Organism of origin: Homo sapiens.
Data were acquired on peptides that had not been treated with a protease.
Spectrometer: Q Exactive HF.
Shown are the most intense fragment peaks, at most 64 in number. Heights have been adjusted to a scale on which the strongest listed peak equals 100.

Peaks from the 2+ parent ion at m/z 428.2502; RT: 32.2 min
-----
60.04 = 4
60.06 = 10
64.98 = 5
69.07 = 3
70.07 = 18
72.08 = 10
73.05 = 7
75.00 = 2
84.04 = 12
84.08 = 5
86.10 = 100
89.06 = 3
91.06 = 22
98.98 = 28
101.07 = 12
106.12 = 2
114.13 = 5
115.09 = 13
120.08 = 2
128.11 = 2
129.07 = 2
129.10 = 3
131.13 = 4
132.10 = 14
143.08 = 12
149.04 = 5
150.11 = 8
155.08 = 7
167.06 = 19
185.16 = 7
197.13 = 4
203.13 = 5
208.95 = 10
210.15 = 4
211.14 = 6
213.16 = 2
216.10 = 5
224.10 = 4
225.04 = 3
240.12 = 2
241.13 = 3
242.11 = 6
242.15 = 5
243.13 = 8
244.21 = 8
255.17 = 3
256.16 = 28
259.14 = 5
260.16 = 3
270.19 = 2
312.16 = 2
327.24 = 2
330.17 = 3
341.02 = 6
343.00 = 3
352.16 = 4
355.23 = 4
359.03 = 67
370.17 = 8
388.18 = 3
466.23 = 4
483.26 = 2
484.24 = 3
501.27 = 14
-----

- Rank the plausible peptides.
  AAIVPGSQL 98%

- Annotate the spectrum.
  60.04 = imm(S); 70.07 = imm(P); 72.08 = imm(V); 84.04 = imm(Q-NH3); 86.10 = imm(L/I); 101.07 = imm(Q); 115.09 = a2; 132.10 = y1; 143.08 = b2; 224.10 = internal-PGS-H2O; 242.11 = internal-PGS; 242.15 = y2-H2O; 243.13 = y2-NH3; 256.16 = b3; 260.16 = y2; 327.24 = a4; 330.17 = y3-NH3; 355.23 = b4; 370.17 = internal-PGSQ; 483.26 = y5-H2O; 484.24 = y5-NH3; 501.27 = y5

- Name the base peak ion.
  At m/z 86.10: imm(L/I), corresponding to the immonium ion of leucine or isoleucine.